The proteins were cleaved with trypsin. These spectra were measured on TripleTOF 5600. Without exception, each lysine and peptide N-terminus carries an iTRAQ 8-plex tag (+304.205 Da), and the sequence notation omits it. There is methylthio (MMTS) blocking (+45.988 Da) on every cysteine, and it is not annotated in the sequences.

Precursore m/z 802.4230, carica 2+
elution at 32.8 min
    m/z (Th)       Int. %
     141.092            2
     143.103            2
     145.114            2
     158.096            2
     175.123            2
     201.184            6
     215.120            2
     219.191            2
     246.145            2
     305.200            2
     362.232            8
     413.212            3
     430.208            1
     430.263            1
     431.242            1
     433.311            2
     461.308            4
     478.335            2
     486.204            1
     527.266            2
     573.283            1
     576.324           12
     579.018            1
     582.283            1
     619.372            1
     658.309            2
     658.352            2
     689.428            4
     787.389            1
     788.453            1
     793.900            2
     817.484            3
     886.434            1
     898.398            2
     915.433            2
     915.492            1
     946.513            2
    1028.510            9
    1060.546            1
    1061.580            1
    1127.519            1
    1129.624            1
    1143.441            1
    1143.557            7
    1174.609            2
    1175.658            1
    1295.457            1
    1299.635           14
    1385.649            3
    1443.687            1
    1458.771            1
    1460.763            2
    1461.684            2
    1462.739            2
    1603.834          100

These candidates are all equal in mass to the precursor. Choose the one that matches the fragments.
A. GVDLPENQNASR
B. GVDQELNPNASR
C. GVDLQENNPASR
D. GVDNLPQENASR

C, peptide GVDLQENNPASR. Counting the matched b and y ions gives 7 for A, 7 for B, 10 for C and 5 for D.

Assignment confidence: almost certain
Matched peaks: 362.232 (b1); 413.212 (y4-17); 433.311 (a2); 461.308 (b2); 527.266 (y5-17); 576.324 (b3); 793.900 (precursor-17(2+)); 817.484 (b5); 898.398 (y8-17); 915.433 (y8); 946.513 (b6); 1028.510 (y9); 1060.546 (b7); 1143.557 (y10); 1174.609 (b8); 1603.834 (precursor)